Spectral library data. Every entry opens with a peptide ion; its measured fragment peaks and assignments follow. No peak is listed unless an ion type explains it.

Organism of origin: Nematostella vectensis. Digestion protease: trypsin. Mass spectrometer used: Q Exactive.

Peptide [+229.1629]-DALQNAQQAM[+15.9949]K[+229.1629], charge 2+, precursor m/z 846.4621
101.071 73 imm. Q
230.169 999 cleaved tag
345.196 458 b1
376.274 360 y1
388.238 165 a2
416.232 433 b2
459.311 290 y2-CH4SO
501.322 142 a3
529.316 403 b3
530.348 314 y3-CH4SO
594.345 84 y3
629.378 95 a4
657.374 393 b4
658.405 198 y4-CH4SO
786.463 157 y5-CH4SO
842.453 221 b6
857.499 172 y6-CH4SO
970.514 241 b7
971.543 247 y7-CH4SO
1035.540 68 y7
1070.574 68 a8
1098.572 207 b8
1099.602 182 y8-CH4SO
1169.604 193 b9
1212.682 99 y9-CH4SO
1252.644 74 b10-CH4SO
1283.726 119 y10-CH4SO
Match probability: 0.99

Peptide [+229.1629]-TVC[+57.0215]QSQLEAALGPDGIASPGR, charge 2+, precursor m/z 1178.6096
157.108 78 y1-H2O
175.118 308 y1
230.169 999 cleaved tag
232.111 148 int(VC[+57.0215]-CO)
260.106 118 int(VC[+57.0215])
289.095 79 int(C[+57.0215]Q)
303.222 165 a1
312.165 145 y3-NH3
329.192 193 y3
331.217 635 b1
402.290 227 a2
412.275 90 b2-H2O
430.285 473 b2
562.319 92 a3
590.316 334 b3
690.377 178 a4
718.373 405 b4
805.405 236 b5
869.449 88 y9
905.469 120 a6
926.465 325 y10
933.462 509 b6
1039.549 248 y11
1046.547 351 b7
1110.587 256 y12
1175.588 456 b8
1181.624 464 y13
1246.625 345 b9
1310.667 296 y14
1317.663 375 b10
1423.746 207 y15
1430.740 227 b11
1551.806 104 y16
1638.843 248 y17
1766.894 132 y18
1926.927 217 y19
2025.997 110 y20
Match probability: 0.99

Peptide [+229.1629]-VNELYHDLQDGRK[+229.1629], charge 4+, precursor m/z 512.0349
102.055 112 imm. E
110.071 829 imm. H
111.073 28 imm. H isotope
136.075 565 imm. Y
230.169 327 cleaved tag
244.092 26 int(NE)
253.092 162 int(HD)
258.178 22 y2-NH3²⁺
273.133 34 int(YH-CO)
301.128 82 int(YH)
301.243 30 a1
329.237 78 b1
366.176 22 int(HDL)
376.274 125 y1
416.154 43 int(YHD)
443.280 226 b2
494.233 24 int(HDLQ)
544.327 167 a3
572.322 795 b3
572.368 41 y3-NH3
589.396 999 y3
590.816 45 y8-NH3²⁺
657.410 83 a4
685.405 416 b4
704.423 242 y4
815.454 31 y5-NH3
820.472 64 a5
832.481 53 y5
848.468 233 b5
945.565 298 y6
985.527 38 b6
1060.592 460 y7
1100.554 221 b7
1197.649 539 y8
1213.635 22 b8
1360.712 181 y9
1456.717 29 b10
Match probability: 0.99

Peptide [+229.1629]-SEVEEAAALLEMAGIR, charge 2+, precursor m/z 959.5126
112.087 66 imm. R-NH3
143.117 71 int(GI-CO)
158.092 140 y1-NH3
171.112 50 int(GI)
175.118 744 y1
227.175 35 int(LL)
230.169 790 cleaved tag
243.133 75 int(LE)
260.105 48 int(MAG)
271.175 75 y2-NH3
288.202 53 y2
289.206 163 a1
317.201 388 b1
328.197 129 y3-NH3
345.223 103 y3
356.216 34 int(LLE)
399.234 99 y4-NH3
416.260 110 y4
418.248 264 a2
428.232 47 b2-H2O
446.243 881 b2
517.316 176 a3
530.273 52 y5-NH3
545.311 364 b3
547.300 459 y5
646.358 102 a4
674.353 410 b4
676.342 99 y6
775.401 112 a5
789.425 135 y7
803.395 454 b5
846.435 42 a6
856.422 42 b6-H2O
874.432 584 b6
902.509 146 y8
945.469 811 b7
973.545 212 y9
998.495 46 b8-H2O
1016.506 999 b8
1044.583 249 y10
1115.619 391 y11
1129.589 493 b9
1242.673 99 b10
1244.661 303 y12
1355.697 42 y13-H2O
1371.715 150 b11
1373.703 357 y13
1472.772 291 y14
1583.806 41 y15-H2O
1601.813 143 y15
Match probability: 0.99

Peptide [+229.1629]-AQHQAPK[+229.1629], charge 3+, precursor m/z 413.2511
101.071 379 imm. Q
110.071 678 imm. H
172.108 55 int(QA-CO)
200.102 22 int(QA)
230.169 245 cleaved tag
266.123 30 int(QH)
273.211 24 a1
301.206 153 b1
338.688 11 b4-H2O²⁺
376.274 345 y1
401.269 81 a2
429.264 619 b2
473.326 999 y2
526.353 18 y3-H2O
538.327 432 a3
544.363 155 y3
549.295 28 b3-NH3
566.322 600 b3
654.411 29 y4-H2O
655.394 48 y4-NH3
666.385 123 a4
672.423 16 y4
677.352 35 b4-NH3
694.380 404 b4
748.389 24 b5-NH3
765.417 58 b5
Match probability: 0.99

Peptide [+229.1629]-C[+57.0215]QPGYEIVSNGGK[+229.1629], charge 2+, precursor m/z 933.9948
136.075 46 imm. Y
155.081 33 int(PG)
230.169 999 cleaved tag
362.204 186 a1
376.275 191 y1
390.200 539 b1
433.296 90 y2
447.186 62 int(PGYE)
490.263 249 a2
490.317 204 y3
518.258 552 b2
560.271 41 int(PGYEI)
604.358 112 y4
672.332 52 b4
691.391 327 y5
790.459 162 y6
807.400 64 a5
835.393 77 b5
903.543 109 y7
936.444 49 a6
964.437 209 b6
1032.583 61 y8
1077.518 121 b7
1176.588 73 b8
1252.668 35 y10
1332.694 40 y11-NH3
1349.721 219 y11
Match probability: 0.99